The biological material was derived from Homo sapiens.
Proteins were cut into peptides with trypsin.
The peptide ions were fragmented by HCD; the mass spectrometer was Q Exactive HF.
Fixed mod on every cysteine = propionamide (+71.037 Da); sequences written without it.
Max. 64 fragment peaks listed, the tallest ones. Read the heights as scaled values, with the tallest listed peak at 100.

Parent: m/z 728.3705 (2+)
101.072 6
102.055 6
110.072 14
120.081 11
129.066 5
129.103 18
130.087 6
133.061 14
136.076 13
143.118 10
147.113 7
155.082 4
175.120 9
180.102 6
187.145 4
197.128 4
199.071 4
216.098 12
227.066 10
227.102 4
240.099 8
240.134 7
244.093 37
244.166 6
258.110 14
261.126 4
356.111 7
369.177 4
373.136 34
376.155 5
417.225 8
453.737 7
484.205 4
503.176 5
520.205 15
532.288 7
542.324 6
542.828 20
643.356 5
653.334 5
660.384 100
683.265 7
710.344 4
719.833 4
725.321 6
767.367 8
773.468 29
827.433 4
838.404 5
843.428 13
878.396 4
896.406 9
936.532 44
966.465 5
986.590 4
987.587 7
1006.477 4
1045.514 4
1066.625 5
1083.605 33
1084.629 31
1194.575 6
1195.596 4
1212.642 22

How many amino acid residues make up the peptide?
11 residues.

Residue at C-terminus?
Lysine (K).

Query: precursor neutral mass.
1454.726 Da; that is (m/z − 1.00728) times 2.

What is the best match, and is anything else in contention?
{"DQEFYIPYRPK": 0.99}

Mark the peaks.
- 101.072: imm. Q
- 102.055: imm. E
- 120.081: imm. F
- 129.103: y1-H2O
- 130.087: y1-NH3
- 136.076: imm. Y
- 147.113: y1
- 216.098: a2
- 227.066: b2-NH3
- 240.099: int. QE-H2O
- 244.093: b2
- 244.166: y2
- 258.110: int. QE
- 261.126: int. PY
- 356.111: b3-NH3
- 373.136: b3
- 417.225: int. PYR
- 503.176: b4-NH3
- 520.205: b4
- 643.356: y5-NH3
- 660.384: y5
- 683.265: b5
- 773.468: y6
- 936.532: y7
- 1083.605: y8
- 1212.642: y9

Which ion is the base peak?
Ion: y5. m/z: 660.384. Corresponds to the last 5 residues (PYRPK), charge 1+.